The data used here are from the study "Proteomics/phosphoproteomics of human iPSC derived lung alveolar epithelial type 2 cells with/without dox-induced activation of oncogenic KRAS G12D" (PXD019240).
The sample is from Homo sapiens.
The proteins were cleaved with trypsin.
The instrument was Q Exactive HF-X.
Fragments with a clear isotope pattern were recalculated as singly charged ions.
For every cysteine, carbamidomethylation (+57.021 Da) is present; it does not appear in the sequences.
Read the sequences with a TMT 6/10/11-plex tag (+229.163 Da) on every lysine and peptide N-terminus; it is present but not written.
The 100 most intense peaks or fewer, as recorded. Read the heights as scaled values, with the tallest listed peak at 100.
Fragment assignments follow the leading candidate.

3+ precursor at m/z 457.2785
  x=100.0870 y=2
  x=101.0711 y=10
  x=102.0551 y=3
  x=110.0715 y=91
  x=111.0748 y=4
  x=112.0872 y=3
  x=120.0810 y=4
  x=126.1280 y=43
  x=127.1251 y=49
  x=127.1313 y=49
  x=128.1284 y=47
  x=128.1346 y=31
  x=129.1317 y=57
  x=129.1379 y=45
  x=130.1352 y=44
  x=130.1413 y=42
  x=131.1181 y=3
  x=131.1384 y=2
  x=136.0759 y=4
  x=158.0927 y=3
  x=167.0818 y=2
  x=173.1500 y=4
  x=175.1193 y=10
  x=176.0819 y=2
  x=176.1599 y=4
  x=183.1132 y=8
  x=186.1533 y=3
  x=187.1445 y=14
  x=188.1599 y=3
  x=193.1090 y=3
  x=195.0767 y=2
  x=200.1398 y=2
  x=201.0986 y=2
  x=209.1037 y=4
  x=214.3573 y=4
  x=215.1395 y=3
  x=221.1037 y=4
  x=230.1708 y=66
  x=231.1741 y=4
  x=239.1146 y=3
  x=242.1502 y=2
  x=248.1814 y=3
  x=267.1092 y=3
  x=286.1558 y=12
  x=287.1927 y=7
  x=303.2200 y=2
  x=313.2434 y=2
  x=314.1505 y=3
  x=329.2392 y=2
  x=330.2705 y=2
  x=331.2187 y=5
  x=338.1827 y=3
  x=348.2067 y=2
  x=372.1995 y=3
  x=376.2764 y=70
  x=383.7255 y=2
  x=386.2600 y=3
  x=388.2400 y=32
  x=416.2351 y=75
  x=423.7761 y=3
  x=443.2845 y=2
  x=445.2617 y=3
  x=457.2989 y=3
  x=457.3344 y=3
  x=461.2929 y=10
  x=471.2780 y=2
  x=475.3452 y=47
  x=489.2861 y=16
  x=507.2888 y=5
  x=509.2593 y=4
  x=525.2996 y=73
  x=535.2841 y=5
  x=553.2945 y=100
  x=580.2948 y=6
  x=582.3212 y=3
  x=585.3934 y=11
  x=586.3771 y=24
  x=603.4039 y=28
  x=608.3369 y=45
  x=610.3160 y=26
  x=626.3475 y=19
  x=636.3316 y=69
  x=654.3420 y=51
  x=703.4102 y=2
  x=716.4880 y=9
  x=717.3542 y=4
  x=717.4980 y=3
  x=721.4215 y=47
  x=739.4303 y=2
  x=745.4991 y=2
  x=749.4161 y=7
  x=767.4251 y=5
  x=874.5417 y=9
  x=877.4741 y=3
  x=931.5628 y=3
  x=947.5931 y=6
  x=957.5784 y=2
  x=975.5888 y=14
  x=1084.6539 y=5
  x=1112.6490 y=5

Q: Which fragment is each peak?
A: 376.2764 (y1 +K), 475.3452 (y2 +V), 603.4039 (y3 +Q), 716.4880 (y4 +L), 287.1927 (b1 +G), 416.2351 (b2 +E), 553.2945 (b3 +H), 654.3420 (b4 +T), 767.4251 (b5 +L), 457.3344 (y2-H2O), 585.3934 (y3-H2O), 586.3771 (y3-NH3), 535.2841 (b3-H2O), 636.3316 (b4-H2O), 749.4161 (b5-H2O), 877.4741 (b6-H2O), 388.2400 (a2), 525.2996 (a3), 626.3475 (a4), 739.4303 (a5), 187.1445 (int. TL-CO), 215.1395 (int. TL), 221.1037 (int. HT-H2O), 239.1146 (int. HT), 242.1502 (int. LQ), 267.1092 (int. EH), 101.0711 (immonium Q), 102.0551 (immonium E), 110.0715 (immonium H), 230.1708 (whole tag), 126.1280 (reporter), 127.1251 (reporter), 127.1313 (reporter), 128.1284 (reporter), 128.1346 (reporter), 129.1317 (reporter), 129.1379 (reporter), 130.1352 (reporter), 130.1413 (reporter), 131.1384 (reporter), 111.0748 (immonium H 13C), 231.1741 (whole tag 13C), 717.4980 (y4 13C)

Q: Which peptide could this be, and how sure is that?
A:
1. GEHTLQVK - 99%

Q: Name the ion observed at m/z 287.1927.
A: The signal at m/z 287.1927 corresponds to b1, namely the first residue (G), charge 1+.

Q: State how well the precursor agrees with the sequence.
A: The m/z calculates to 457.2783, so the error is +0.4 ppm.

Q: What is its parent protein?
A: Structural maintenance of chromosomes flexible hinge domain-containing protein 1 (SMCHD1, A6NHR9), residues 1337 to 1344.

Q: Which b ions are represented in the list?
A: b1, b2, b3, b4 and b5.